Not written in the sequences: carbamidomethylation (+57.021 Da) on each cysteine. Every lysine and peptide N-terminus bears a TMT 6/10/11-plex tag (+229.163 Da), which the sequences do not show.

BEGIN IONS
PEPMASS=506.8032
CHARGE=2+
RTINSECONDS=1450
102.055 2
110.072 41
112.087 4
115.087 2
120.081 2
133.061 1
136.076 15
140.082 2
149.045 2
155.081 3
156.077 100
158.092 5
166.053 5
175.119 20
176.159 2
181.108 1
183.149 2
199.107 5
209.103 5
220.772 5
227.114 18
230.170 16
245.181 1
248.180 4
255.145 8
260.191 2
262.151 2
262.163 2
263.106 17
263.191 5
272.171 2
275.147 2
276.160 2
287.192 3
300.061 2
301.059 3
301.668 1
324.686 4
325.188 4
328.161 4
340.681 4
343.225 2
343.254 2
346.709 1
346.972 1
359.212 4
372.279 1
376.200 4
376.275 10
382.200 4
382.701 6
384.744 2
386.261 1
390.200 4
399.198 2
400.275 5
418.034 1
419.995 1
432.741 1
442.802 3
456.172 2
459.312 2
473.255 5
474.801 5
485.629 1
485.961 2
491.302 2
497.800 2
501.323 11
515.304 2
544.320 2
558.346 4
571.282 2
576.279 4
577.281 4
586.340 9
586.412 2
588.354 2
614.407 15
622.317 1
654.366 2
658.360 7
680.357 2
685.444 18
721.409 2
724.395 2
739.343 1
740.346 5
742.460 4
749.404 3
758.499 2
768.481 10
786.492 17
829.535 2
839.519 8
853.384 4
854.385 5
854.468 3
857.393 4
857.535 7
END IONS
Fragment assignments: 156.077 -> y1; 227.114 -> y2; 328.161 -> y3; 399.198 -> y4; 287.192 -> b1; 400.275 -> b2; 501.323 -> b3; 614.407 -> b4; 685.444 -> b5; 786.492 -> b6; 857.535 -> b7; 209.103 -> y2-18; 768.481 -> b6-18; 839.519 -> b7-18; 372.279 -> a2; 586.412 -> a4; 758.499 -> a6; 829.535 -> a7; 497.800 -> precursor-18^2; 110.072 -> imm(H); 230.170 -> cleaved tag
Call: GITIATAH, probability 99%
Modified residues: only the fixed ones
Molecular formula: C42[13C]4H78N11[15N]O13
Precursor mass error: +0.3 ppm
Protein: Elongation factor Tu (tuf, A0ABX6NCX7)
Residues: 60-67
Organism: Oceanidesulfovibrio marinus
Precursor neutral mass: 1011.592 Da
Termini: one end was not made by the enzyme

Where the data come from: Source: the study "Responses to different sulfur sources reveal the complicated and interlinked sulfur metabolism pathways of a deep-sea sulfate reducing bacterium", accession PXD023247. Species: Oceanidesulfovibrio marinus. Recorded for this sample: run type: fraction series; strain: CS1; material: cells. Protease: trypsin. The mass spectrometer used was Q Exactive Plus, with HCD as the fragmentation method.